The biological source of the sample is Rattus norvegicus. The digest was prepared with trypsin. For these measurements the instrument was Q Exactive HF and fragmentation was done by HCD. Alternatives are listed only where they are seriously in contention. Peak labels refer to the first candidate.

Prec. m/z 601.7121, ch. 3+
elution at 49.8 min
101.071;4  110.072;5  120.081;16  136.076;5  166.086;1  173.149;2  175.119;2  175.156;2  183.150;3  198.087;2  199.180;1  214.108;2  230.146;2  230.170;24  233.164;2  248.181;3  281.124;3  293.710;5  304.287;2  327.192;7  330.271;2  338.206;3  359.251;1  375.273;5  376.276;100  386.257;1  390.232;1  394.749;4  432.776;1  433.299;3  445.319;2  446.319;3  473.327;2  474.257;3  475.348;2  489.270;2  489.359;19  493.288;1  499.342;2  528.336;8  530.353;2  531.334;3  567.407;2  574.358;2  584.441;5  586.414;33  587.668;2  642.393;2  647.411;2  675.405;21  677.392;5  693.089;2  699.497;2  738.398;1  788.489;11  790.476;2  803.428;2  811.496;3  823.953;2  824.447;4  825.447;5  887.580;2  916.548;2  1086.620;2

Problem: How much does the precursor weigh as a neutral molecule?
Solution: Result 1802.114 Da; calc: (m/z − 1.00728) × 3.

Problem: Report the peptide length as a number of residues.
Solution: Peptide length = 12 residues.

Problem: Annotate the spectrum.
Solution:
ion	m/z
y1 +K(tmt)	376.276
y2 +L	489.359
y3 +P	586.414
y3^2	293.710
y4 +L	699.497
y6 +ST	887.580
b3 +(tmt)-GLQ	528.336
b4 +F	675.405
b5 +I	788.489
b6 +Q	916.548
y1-NH3	359.251
b8-H2O	1086.620
a4	647.411
immonium Q	101.071
immonium F	120.081
intact tag	230.170

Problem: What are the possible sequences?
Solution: (tmt)-GLQFIQSTLPLK(tmt)
Est. probability: 0.99
Could also be: nothing close